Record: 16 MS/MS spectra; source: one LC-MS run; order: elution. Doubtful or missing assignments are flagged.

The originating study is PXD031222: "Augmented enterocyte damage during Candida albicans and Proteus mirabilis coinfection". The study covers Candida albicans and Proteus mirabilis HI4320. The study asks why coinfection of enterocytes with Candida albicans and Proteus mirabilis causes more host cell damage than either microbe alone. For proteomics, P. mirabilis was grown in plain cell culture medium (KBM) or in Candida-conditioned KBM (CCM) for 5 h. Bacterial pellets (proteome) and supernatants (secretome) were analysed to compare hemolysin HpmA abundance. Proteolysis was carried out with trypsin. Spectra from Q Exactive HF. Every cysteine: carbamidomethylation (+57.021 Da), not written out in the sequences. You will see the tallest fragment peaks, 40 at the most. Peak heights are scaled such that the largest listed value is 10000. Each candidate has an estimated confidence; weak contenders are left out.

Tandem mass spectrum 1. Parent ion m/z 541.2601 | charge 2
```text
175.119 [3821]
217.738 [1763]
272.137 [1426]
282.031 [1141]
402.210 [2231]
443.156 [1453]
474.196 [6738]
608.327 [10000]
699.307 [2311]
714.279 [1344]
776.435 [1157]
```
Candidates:
* SDRDPQHAR | 0.90
Backbone bonds with an ion: 3 of 8; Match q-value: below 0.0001
Ions assigned: {"y5": 608.33, "b4": 474.20, "y1": 175.12, "b6": 699.31, "int DR": 272.14}

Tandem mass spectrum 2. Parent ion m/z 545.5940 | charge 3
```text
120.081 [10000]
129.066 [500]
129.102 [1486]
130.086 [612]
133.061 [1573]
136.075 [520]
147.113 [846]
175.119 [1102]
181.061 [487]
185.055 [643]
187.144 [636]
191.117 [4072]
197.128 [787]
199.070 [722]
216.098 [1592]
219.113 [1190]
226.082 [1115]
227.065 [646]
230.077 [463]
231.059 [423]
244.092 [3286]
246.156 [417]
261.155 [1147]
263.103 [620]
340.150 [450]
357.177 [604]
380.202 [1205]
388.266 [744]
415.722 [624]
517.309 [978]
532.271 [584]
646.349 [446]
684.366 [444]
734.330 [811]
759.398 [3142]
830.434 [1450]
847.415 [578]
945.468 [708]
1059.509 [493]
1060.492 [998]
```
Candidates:
* DFAGIANIEEDGEVR | 0.60
Ions assigned: {"immonium F": 120.08, "y1": 175.12, "b10": 1060.49, "b2": 263.10, "int NIE": 357.18}

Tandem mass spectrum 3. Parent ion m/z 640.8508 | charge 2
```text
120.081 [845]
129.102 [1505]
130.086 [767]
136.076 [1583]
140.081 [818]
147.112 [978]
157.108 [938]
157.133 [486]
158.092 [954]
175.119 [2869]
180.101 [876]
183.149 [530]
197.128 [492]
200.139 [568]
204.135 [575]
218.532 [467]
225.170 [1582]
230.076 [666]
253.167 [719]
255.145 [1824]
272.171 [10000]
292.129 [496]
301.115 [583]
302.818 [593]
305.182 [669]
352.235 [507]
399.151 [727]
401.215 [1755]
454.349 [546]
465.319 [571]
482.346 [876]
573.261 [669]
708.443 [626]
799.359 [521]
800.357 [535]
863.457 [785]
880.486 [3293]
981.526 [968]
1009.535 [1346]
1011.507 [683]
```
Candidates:
* RIVLPEGDEPR | 0.99
Backbone bonds with an ion: 6 of 10; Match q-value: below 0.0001
Ions assigned: {"y2": 272.17, "b8": 880.49, "y1": 175.12, "y2-NH3": 255.15, "y3": 401.22, "b9": 1009.54, "y1-NH3": 158.09, "y1-H2O": 157.11, "b4": 482.35, "b8-NH3": 863.46, "int PEGD": 399.15, "b2-NH3": 253.17, "y9": 1011.51, "y5": 573.26, "b6": 708.44, "b4-NH3": 465.32, "a4": 454.35, "y7 M+1": 800.36, "y7": 799.36, "b3-NH3": 352.24}

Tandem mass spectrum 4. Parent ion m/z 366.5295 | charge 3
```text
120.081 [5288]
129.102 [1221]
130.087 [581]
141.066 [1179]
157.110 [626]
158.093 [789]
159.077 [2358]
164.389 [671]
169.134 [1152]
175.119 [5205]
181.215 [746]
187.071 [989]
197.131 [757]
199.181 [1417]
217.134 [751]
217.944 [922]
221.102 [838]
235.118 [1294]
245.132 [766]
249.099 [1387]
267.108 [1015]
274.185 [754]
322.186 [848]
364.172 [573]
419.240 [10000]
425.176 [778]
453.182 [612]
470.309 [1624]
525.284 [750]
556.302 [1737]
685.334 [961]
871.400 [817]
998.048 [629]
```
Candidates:
* LLGEEHPFR | 0.99
Backbone bonds with an ion: 6 of 8; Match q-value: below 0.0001
Ions assigned: {"y3": 419.24, "immonium F": 120.08, "y1": 175.12, "int GE-CO": 159.08, "y4": 556.30, "a2": 199.18, "int EH-H2O": 249.10, "int HP": 235.12, "int EH": 267.11, "int GE": 187.07, "y5": 685.33, "y2": 322.19, "y7": 871.40, "y1-NH3": 158.09}

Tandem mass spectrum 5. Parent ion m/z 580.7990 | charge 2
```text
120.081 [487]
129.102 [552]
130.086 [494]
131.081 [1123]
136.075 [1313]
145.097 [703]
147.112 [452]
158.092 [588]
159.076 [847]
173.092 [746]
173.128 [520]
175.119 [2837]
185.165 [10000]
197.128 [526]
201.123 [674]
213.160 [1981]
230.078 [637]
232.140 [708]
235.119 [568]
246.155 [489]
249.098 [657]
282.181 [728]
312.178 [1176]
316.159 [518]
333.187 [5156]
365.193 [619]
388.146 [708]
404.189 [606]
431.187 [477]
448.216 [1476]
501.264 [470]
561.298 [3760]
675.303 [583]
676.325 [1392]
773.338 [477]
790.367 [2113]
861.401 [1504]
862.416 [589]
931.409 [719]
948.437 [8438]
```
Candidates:
* VISANDLDSAR | 0.99
Backbone bonds with an ion: 9 of 10; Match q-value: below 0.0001
Ions assigned: {"a2": 185.17, "y9": 948.44, "y3": 333.19, "y5": 561.30, "y1": 175.12, "y7": 790.37, "b2": 213.16, "y8": 861.40, "y4": 448.22, "y6": 676.33, "int SA-CO": 131.08, "int SA": 159.08, "b3-H2O": 282.18, "y9-NH3": 931.41, "int SAND": 388.15, "int IS": 201.12, "int ND": 230.08, "y1-NH3": 158.09, "int IS-CO": 173.13, "y3-NH3": 316.16, "y2": 246.16, "y4-NH3": 431.19, "y7-NH3": 773.34}

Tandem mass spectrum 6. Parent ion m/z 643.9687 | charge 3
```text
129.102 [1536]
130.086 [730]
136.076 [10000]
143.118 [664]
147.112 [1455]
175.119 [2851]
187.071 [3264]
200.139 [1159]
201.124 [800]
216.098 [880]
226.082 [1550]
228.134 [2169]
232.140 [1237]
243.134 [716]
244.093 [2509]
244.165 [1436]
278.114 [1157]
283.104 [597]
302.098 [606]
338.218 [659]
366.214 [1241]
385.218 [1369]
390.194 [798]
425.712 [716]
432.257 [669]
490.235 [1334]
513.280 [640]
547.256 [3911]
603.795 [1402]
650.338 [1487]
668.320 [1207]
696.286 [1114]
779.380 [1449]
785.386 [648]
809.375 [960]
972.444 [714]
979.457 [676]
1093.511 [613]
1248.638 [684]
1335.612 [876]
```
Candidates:
* IRDQHEAENLEIYNEG | 0.99
Backbone bonds with an ion: 9 of 15; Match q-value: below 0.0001
Ions assigned: {"immonium Y": 136.08, "b9++": 547.26, "y2-H2O": 187.07, "int DQ": 244.09, "int NL": 228.13, "b5": 650.34, "b6": 779.38, "b10++": 603.80, "b3": 385.22, "b8++": 490.24, "b11++": 668.32, "int NL-CO": 200.14, "int YN": 278.11, "int DQ-CO": 216.10, "b11": 1335.61, "b6++": 390.19, "int LE": 243.13, "b7++": 425.71, "b8": 979.46, "b4": 513.28, "b9": 1093.51, "y3-NH3": 302.10}

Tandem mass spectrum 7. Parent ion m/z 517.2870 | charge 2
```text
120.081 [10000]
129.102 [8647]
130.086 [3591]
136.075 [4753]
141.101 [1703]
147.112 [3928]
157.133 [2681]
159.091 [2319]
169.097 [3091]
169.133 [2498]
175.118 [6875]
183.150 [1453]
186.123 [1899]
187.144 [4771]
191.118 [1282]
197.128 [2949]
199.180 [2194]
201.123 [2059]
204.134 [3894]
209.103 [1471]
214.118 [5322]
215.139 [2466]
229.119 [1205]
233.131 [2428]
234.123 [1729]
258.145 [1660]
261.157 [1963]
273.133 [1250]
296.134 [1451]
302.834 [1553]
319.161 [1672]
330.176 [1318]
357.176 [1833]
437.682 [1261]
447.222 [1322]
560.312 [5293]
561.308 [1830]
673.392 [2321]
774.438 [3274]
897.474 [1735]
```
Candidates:
* VNFILQDGK | 0.99
Backbone bonds with an ion: 7 of 8; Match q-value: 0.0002
Ions assigned: {"immonium F": 120.08, "y1-H2O": 129.10, "b2": 214.12, "y5": 560.31, "y1": 147.11, "y2": 204.13, "y1-NH3": 130.09, "y6": 673.39, "a2": 186.12, "int LQD": 357.18, "y3": 319.16, "y4": 447.22}

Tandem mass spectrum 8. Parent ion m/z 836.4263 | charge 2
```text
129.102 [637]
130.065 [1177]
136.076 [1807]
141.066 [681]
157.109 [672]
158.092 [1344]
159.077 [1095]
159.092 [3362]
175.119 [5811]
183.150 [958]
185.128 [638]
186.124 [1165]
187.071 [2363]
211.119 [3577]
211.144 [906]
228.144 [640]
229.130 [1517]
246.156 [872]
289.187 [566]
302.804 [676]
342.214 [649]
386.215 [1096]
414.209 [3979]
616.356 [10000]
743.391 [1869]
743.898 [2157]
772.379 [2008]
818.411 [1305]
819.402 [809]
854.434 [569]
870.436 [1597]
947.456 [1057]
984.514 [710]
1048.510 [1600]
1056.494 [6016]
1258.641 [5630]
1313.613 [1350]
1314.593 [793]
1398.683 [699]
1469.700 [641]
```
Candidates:
* GEARPLTESDWAIAR | 0.99
Backbone bonds with an ion: 9 of 14; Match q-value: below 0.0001
Ions assigned: {"y5": 616.36, "b10": 1056.49, "y1": 175.12, "y11": 1258.64, "b4": 414.21, "immonium W": 159.09, "b2": 187.07, "y13++ M+1": 743.90, "y13++": 743.39, "y9": 1048.51, "y2-NH3": 229.13, "b12": 1313.61, "y1-NH3": 158.09, "y7": 818.41, "a4": 386.22, "a2": 159.08, "y8": 947.46, "int PL-CO": 183.15, "int PL": 211.14, "y2": 246.16, "y1-H2O": 157.11, "y3-NH3": 342.21, "y2-H2O": 228.14, "int AI": 185.13, "b8": 854.43}

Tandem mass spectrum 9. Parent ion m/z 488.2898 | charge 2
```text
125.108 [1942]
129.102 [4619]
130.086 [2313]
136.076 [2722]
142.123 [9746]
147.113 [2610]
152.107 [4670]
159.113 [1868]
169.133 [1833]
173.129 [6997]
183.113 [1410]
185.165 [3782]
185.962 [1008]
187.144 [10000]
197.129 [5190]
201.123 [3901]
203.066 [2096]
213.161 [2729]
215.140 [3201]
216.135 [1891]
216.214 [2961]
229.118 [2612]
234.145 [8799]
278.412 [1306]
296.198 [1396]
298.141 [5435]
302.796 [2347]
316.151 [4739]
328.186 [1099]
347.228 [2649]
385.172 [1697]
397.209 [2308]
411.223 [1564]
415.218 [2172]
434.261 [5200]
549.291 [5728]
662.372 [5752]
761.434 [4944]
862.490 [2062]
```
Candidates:
* LTVLDSLSK | 0.99
Backbone bonds with an ion: 8 of 8; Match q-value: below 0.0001
Ions assigned: {"a2": 187.14, "y2": 234.15, "int TV-CO": 173.13, "y6": 662.37, "y5": 549.29, "int LDS-H2O": 298.14, "y4": 434.26, "b2-H2O": 197.13, "y7": 761.43, "int LDS": 316.15, "y1-H2O": 129.10, "int TV": 201.12, "int VL-CO": 185.17, "b2": 215.14, "int VL": 213.16, "y3": 347.23, "int LD": 229.12, "y1": 147.11, "y1-NH3": 130.09, "int VLDS": 415.22, "int DS": 203.07, "y8": 862.49, "y2-H2O": 216.14, "int TV-H2O": 183.11, "b3-H2O": 296.20, "int VLD": 328.19}

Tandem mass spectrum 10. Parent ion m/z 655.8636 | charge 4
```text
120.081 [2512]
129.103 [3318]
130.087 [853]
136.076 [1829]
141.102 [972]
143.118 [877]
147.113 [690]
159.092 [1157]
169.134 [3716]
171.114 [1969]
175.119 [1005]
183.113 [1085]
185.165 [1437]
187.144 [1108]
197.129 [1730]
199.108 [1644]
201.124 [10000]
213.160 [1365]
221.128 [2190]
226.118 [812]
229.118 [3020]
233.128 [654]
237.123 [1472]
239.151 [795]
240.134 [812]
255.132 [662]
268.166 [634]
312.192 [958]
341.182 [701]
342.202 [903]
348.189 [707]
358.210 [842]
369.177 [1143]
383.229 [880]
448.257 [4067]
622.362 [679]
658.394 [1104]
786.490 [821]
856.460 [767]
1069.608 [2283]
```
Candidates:
* DILGAPVGDTLTAAQKPADKPLPGFK | 0.90
Backbone bonds with an ion: 7 of 25; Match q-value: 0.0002
Ions assigned: {"a2": 201.12, "y4": 448.26, "int PV-CO": 169.13, "y1-H2O": 129.10, "b2": 229.12, "immonium F": 120.08, "y10": 1069.61, "int LG": 171.11, "int PV": 197.13, "int PVGD": 369.18, "y6": 658.39, "b3": 342.20, "int LG-CO": 143.12, "y1-NH3": 130.09, "y7": 786.49, "int GAP": 226.12, "int DKP": 341.18, "y1": 147.11, "int PADKPL": 622.36, "int APV": 268.17}

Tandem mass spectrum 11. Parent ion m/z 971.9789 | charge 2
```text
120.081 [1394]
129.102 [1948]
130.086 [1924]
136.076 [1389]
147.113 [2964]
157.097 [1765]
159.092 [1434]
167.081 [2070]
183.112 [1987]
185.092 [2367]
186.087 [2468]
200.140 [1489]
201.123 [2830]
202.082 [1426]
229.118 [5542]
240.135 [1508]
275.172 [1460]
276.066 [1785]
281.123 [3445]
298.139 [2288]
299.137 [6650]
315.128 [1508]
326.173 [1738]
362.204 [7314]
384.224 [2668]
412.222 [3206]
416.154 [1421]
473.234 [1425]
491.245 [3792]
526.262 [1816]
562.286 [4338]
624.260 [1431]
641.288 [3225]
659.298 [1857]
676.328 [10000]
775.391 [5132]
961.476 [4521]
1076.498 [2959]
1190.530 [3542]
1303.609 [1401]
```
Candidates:
* LDLPSNLNDWVNAESQK | 0.99
Backbone bonds with an ion: 11 of 16; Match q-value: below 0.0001
Ions assigned: {"y6": 676.33, "y3": 362.20, "int PSN": 299.14, "b2": 229.12, "y7": 775.39, "y8": 961.48, "y5": 562.29, "y4": 491.25, "y10": 1190.53, "int PSN-H2O": 281.12, "int PSNLND": 641.29, "int LPSN": 412.22, "y1": 147.11, "y9": 1076.50, "a2": 201.12, "int NA": 186.09, "int PS": 185.09, "int PS-H2O": 167.08, "y1-H2O": 129.10, "y1-NH3": 130.09, "y6-NH3": 659.30, "int PSNLN": 526.26, "int PS-CO": 157.10, "int DLP": 326.17, "int NAE": 315.13, "y2": 275.17, "immonium W": 159.09, "int SN": 202.08, "y4-H2O": 473.23, "int NDW": 416.15}

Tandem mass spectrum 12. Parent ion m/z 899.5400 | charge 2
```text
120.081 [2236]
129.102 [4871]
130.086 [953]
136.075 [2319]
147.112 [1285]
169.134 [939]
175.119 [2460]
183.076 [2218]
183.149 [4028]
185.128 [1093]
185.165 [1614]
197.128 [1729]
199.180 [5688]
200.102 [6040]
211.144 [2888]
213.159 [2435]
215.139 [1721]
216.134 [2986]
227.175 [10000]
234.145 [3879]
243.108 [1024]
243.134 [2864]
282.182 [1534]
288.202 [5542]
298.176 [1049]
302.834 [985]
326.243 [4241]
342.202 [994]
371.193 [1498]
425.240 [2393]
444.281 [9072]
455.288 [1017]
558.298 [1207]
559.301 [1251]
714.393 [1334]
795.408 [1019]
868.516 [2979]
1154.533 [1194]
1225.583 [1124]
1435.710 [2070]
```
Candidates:
* LLVLEFSKPVLDPLSK | 0.90
Backbone bonds with an ion: 6 of 15; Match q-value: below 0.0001
Ions assigned: {"b2": 227.18, "y4": 444.28, "a2": 199.18, "y1-H2O": 129.10, "b3": 326.24, "int PL-CO": 183.15, "y2": 234.15, "y2-H2O": 216.13, "y8": 868.52, "int PL": 211.14, "int LE": 243.13, "int LV": 213.16, "int PVLD": 425.24, "immonium F": 120.08, "int PV": 197.13, "int LE-CO": 215.14, "int LV-CO": 185.17, "y1": 147.11, "int PLS": 298.18, "int LVLE": 455.29, "int VLE": 342.20, "y1-NH3": 130.09, "int PV-CO": 169.13}

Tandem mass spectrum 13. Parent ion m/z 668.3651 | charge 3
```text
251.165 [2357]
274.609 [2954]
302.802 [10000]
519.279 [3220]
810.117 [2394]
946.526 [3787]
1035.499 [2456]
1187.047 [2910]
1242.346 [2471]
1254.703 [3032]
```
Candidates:
* APQSTFVNVLGSLGIVSADK | 0.60
Ions assigned: {"y10": 946.53, "y5": 519.28, "y13-H2O": 1254.70}

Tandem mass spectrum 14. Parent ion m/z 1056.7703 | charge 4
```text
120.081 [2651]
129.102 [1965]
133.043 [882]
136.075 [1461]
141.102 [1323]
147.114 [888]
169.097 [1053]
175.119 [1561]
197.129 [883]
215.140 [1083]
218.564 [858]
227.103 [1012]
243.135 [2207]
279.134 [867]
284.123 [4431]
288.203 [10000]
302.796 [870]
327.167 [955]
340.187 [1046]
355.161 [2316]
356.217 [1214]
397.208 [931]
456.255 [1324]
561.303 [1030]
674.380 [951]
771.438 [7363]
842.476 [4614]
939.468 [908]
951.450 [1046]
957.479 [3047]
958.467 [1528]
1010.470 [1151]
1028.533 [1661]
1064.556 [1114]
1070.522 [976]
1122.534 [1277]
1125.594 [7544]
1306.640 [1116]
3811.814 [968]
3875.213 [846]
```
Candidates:
* LRGEPSEGMLCSFSELAISENHEGIIELPADAPIGTDIR | 0.90
Backbone bonds with an ion: 10 of 38; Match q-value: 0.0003
Ions assigned: {"y2": 288.20, "y11": 1125.59, "y7": 771.44, "y8": 842.48, "int GEP": 284.12, "immonium F": 120.08, "int PADA": 355.16, "int EL": 243.14, "y10": 1028.53, "y1": 175.12, "b4": 456.26, "int PA-CO": 141.10, "int IIE": 356.22, "int EL-CO": 215.14, "int PA": 169.10, "int ELP": 340.19, "y5": 561.30, "int EP": 227.10, "b10": 1070.52, "y6": 674.38, "int LPAD": 397.21, "immonium C(cam)": 133.04}

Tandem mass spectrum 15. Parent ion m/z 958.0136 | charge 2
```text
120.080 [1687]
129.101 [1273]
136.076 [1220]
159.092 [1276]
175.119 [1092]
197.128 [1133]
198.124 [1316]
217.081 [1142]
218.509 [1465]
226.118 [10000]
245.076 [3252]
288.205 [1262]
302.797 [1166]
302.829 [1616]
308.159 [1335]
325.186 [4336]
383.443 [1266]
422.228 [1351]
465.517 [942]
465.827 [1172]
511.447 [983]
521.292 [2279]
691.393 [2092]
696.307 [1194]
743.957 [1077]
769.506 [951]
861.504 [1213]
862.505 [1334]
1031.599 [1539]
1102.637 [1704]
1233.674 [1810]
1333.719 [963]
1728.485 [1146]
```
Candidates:
* DELPQVMAGLGIAVVSTSK | 0.90
Backbone bonds with an ion: 8 of 18; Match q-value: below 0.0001
Ions assigned: {"int PQV": 325.19, "b2": 245.08, "y5": 521.29, "y7": 691.39, "y13": 1233.67, "y12": 1102.64, "y11": 1031.60, "y4": 422.23, "y9 M+1": 862.51, "y1-H2O": 129.10, "y9": 861.50, "a2": 217.08}

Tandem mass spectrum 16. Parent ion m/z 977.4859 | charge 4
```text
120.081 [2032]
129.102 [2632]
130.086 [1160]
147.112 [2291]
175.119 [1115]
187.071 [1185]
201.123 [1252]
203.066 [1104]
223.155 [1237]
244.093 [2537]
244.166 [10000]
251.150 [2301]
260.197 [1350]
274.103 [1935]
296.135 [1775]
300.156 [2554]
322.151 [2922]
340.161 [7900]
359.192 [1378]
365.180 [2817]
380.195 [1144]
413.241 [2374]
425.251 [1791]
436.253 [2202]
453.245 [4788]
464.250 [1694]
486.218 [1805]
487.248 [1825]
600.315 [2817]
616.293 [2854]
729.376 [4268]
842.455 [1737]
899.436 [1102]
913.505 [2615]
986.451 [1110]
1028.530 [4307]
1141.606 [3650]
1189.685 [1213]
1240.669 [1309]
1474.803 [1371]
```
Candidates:
* TTHLFTSESVSEGHPDKIADQISDAVLDAILEQDPK | 0.90
Backbone bonds with an ion: 14 of 35; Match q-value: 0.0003
Ions assigned: {"y2": 244.17, "b3": 340.16, "b4": 453.25, "y9": 1028.53, "y6": 729.38, "y10": 1141.61, "b3-H2O": 322.15, "y5": 616.29, "b5": 600.32, "y1-H2O": 129.10, "y8": 913.51, "int IAD": 300.16, "int DQ": 244.09, "int LDAI": 413.24, "int HL": 251.15, "y1": 147.11, "immonium F": 120.08, "int SEG": 274.10, "y4": 487.25, "int LEQD": 486.22, "a4": 425.25, "y7": 842.46, "y3": 359.19, "y11": 1240.67, "int IS": 201.12, "int HL-CO": 223.16, "int EG": 187.07, "y1-NH3": 130.09, "b9-H2O": 986.45, "int SD": 203.07, "b8-H2O": 899.44}